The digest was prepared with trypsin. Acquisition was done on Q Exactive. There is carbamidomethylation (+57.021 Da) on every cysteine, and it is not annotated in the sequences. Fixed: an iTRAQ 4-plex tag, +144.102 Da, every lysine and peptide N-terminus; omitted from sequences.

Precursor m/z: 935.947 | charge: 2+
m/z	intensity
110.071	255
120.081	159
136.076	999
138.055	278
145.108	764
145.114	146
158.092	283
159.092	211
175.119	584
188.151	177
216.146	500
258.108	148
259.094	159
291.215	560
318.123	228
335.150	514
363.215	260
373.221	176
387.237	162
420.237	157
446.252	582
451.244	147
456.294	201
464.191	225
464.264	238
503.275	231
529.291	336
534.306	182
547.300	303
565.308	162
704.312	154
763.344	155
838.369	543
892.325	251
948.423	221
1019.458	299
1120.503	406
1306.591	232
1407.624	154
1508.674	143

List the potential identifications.
AFTTWTANAGIEECR
Probability: 99%

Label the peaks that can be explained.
[(145.108, "intact tag"), (175.119, "y(1)"), (446.252, "b(3)-H2O"), (335.150, "y(2)"), (216.146, "b(1)"), (1120.503, "y(10)"), (547.300, "b(4)-H2O"), (1019.458, "y(9)"), (158.092, "y(1)-NH3"), (363.215, "b(2)"), (464.264, "b(3)"), (1306.591, "y(11)"), (318.123, "y(2)-NH3"), (464.191, "y(3)"), (948.423, "y(8)"), (159.092, "imm(W)"), (188.151, "a(1)"), (565.308, "b(4)"), (120.081, "imm(F)"), (259.094, "int(EE)"), (763.344, "y(6)"), (704.312, "y(12)^2"), (1407.624, "y(12)"), (1508.674, "y(13)")]

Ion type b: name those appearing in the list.
b1, b2, b3 and b4.